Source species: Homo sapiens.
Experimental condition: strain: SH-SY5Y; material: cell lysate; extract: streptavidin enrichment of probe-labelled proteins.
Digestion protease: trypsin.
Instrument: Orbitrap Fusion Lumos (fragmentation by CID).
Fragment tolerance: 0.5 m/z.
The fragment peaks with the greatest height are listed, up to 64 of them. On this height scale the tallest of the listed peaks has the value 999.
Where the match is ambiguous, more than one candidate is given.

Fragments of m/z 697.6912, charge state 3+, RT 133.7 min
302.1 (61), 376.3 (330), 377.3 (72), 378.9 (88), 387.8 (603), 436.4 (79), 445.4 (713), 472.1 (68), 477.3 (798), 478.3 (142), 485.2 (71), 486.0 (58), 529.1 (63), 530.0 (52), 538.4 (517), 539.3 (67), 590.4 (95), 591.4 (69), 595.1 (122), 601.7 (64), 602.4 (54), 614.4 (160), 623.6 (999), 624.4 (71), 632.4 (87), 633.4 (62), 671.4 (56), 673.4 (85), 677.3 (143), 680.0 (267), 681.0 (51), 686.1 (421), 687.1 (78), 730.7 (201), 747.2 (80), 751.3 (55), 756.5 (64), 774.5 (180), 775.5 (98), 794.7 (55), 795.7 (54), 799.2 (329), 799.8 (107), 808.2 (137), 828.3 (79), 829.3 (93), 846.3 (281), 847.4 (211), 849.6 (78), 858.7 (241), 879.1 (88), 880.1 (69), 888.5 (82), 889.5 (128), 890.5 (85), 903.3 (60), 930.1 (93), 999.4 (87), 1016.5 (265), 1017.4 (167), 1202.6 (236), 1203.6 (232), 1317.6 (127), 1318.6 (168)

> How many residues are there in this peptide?
Peptide length = 16 residues.

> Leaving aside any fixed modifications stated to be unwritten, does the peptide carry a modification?
Affirmative: a TMT 6/10/11-plex tag on K16.

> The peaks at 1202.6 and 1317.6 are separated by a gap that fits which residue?
Gap 115.0: aspartate (D), residue mass 115.0.

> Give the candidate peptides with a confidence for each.
NTTWEDVGLWDPSLTK(tmt)
Reliability: 99%

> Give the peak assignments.
376.3 -> y1; 377.3 -> y1 13C; 387.8 -> y5++; 445.4 -> y6++; 477.3 -> y2; 478.3 -> y2 13C; 485.2 -> b4-H2O; 538.4 -> y7++; 590.4 -> y3; 595.1 -> y8++; 601.7 -> b10++; 614.4 -> y9-H2O++ or b5-H2O; 623.6 -> y9++; 632.4 -> b5; 730.7 -> y11++; 747.2 -> b6; 751.3 -> b13++; 756.5 -> y5-H2O; 774.5 -> y5; 775.5 -> y5 13C; 799.2 -> b14-H2O++; 808.2 -> b14++; 828.3 -> b7-H2O; 829.3 -> b7-NH3; 846.3 -> b7; 849.6 -> b15-H2O++; 858.7 -> b15++; 879.1 -> y13-H2O++; 889.5 -> y6; 890.5 -> y6 13C; 903.3 -> b8; 999.4 -> b9-NH3; 1016.5 -> b9; 1017.4 -> b9 13C; 1202.6 -> b10; 1317.6 -> b11

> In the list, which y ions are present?
y1, y2, y3, y5, y6, y7, y8, y9 and y11.

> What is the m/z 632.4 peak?
m/z 632.4 is identified as b5, representing the first 5 residues (NTTWE), charge 1+.